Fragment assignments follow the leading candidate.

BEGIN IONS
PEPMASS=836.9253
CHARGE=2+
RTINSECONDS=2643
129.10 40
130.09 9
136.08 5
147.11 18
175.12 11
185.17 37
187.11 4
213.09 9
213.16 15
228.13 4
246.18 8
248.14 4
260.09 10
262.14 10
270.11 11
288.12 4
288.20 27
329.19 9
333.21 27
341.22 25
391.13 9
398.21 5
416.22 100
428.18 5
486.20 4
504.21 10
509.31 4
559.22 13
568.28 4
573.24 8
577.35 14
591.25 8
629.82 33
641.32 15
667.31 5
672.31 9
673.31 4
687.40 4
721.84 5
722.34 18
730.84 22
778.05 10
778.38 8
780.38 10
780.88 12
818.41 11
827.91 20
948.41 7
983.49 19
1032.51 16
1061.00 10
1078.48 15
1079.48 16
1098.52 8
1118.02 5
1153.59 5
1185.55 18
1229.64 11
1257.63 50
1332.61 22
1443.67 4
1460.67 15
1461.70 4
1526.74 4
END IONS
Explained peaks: y1 = 147.11, y2 = 262.14, y4 = 416.22, y6 = 641.32, y9 = 983.49, y10 = 1098.52, y11 = 1185.55, y12 = 1332.61, y13 = 1460.67, y13^2+ = 730.84, y14^2+ = 780.38, b2 = 213.16, b3 = 341.22, b9 = 1032.51, b11 = 1257.63, b14 = 1526.74, y1-H2O = 129.10, y1-NH3 = 130.09, y4-H2O = 398.21, y13-NH3 = 1443.67, y13-H2O^2+ = 721.84, y13-NH3^2+ = 722.34, a2 = 185.17, a11 = 1229.64, precursor-H2O^2+ = 827.91, internal VQ = 228.13, internal SDG = 260.09, internal PGD = 270.11, y14^2+ iso1 = 780.88
Interpretation: IVQFSDGREPQPGDK [confident, 99%]
Monoisotopic mass: 1671.8216 Da | Mass error: +8.6 ppm | Share of listed intensity explained: 63% | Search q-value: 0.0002 | Protein: ethanolamine-phosphate cytidylyltransferase (NEMVEDRAFT_v1g175500, A7SY83) | Position in protein: 191-205 | Measured neutral mass: 1671.836 Da | Stretches of unproven order: G7-E9, P10-Q11, P12-G13

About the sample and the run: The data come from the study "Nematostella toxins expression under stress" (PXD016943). Organism of origin: Nematostella vectensis. Sample conditions: material: whole polyps (3 females pooled); strain: North Carolina population; treatment: control (20 °C, normal conditions). Proteins were proteolysed with trypsin. Instrument: Q Exactive, HCD.